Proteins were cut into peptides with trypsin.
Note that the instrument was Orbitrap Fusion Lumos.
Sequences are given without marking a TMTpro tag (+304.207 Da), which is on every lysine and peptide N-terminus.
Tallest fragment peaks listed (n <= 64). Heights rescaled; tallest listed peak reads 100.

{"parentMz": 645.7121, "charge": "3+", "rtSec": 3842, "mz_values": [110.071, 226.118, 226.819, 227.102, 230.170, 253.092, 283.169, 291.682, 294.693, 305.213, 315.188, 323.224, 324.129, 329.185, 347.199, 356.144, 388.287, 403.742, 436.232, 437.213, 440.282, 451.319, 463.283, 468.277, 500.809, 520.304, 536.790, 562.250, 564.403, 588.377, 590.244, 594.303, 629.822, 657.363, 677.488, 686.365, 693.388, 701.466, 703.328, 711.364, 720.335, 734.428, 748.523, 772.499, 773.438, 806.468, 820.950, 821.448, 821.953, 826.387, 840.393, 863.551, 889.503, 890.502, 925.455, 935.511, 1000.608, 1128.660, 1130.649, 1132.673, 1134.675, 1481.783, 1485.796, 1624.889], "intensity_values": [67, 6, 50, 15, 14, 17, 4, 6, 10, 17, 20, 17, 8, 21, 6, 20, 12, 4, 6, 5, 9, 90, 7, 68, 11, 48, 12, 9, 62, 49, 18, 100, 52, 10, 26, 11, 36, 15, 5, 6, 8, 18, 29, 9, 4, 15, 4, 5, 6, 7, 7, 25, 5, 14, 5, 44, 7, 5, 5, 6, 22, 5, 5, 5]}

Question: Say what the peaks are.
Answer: 451.319 y1 | 564.403 y2 | 677.488 y3 | 748.523 y4 | 863.551 y5 | 1000.608 y6 | 500.809 y6^2 | 734.428 y10^2 | 468.277 b1 | 693.388 b3 | 806.468 b4 | 935.511 b5 | 536.790 b6^2 | 594.303 b7^2 | 629.822 b8^2 | 686.365 b9^2 | 440.282 a1 | 226.118 PQ internal | 253.092 HD internal | 324.129 HDA internal | 437.213 HDAI internal | 720.335 PQLEHD internal | 110.071 imm(H) | 305.213 tag ion

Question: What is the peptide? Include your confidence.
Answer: YPQLEHDAIIK [almost certain, 99%]

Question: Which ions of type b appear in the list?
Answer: b1, b3, b4, b5, b6, b7, b8 and b9.

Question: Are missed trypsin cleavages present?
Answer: No missed sites.

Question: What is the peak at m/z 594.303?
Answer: m/z 594.303 = b7^2; the first 7 residues (YPQLEHD), charge 2+.